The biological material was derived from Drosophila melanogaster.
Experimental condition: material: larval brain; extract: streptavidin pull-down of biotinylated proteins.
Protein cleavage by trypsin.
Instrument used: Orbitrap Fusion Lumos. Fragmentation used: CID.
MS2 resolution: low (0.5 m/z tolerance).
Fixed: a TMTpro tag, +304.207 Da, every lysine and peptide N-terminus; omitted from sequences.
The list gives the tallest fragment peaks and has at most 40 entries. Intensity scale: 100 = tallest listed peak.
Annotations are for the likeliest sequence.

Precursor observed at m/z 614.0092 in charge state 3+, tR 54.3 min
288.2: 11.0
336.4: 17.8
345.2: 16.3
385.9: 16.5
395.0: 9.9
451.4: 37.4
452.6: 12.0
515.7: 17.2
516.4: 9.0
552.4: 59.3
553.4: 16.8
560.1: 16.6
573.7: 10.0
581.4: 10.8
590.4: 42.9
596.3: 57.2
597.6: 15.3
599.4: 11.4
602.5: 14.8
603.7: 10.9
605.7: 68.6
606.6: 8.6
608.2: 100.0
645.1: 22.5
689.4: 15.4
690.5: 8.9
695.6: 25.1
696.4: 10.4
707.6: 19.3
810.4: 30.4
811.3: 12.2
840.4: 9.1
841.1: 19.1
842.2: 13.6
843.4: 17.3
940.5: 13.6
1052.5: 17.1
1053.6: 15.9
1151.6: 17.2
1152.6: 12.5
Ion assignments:
ion	m/z
precursor-H2O^3	608.2
y2	552.4
y1	451.4
b4	810.4
b9^2 or y9-H2O^2	695.6
b8^2	645.1
b7	1151.6
b6	1052.5
y2 iso1	553.4
y3^2	345.2
y3	689.4
b7 iso1	1152.6
b4 iso1	811.3
y1 iso1	452.6
y7^2	573.7
y4^2	395.0
y3 iso1	690.5
Peptide: QFDDLEVHTK
Certainty: near certain, 99%
Modified residues: only the fixed ones
Precursor error: +1.9 ppm
Matched intensity: 49%
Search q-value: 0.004
Observed mass: 1839.006 Da